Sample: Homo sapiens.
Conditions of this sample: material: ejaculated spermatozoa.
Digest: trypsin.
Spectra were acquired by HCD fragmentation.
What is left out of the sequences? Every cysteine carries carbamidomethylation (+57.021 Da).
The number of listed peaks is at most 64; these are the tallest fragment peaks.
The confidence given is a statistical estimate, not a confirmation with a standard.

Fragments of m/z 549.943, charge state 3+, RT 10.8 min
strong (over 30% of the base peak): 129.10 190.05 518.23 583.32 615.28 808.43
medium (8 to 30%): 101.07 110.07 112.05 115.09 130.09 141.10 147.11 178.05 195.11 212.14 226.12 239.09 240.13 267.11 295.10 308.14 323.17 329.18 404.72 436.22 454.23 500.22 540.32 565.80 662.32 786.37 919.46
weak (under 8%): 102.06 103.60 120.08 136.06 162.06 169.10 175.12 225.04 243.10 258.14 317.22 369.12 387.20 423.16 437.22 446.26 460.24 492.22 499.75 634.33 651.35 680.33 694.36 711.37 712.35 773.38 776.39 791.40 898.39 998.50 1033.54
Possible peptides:
1. [+42.0106]-M[+15.9949]EKAPPQPQHEGLK, 0.99
Mods: acetylation on the N-terminus and oxidation on M1
Intensity explained: 78%
Bond coverage: 9 of 13
Source protein: IQ domain-containing protein N (IQCN, Q9H0B3)
Residues: 47-60
Marked peaks: y1+ 147.11; y3+ 317.22; y4+ 446.26; y5+ 583.32; y6+ 711.37; y7+ 808.43; y7++ 404.72; y9+ 1033.54; y10++ 565.80; b1+ 190.05; b4+ 518.23; b5+ 615.28; b5++ 308.14; y1-H2O+ 129.10; y1-NH3+ 130.09; y7-NH3+ 791.40; y8-NH3+ 919.46; b4-CH4SO+ 454.23; b4-H2O+ 500.22; b7-CH4SO+ 776.39; a1+ 162.06; AP-CO internal 141.10; AP internal 169.10; PP internal 195.11; PQ internal 226.12; EK-H2O internal 240.13; EK internal 258.14; HE internal 267.11; PPQ internal 323.17; EKA internal 329.18; HEGL internal 437.22; PQHE internal 492.22; PQHEGL internal 662.32; imm(Q) 101.07; imm(E) 102.06; imm(H) 110.07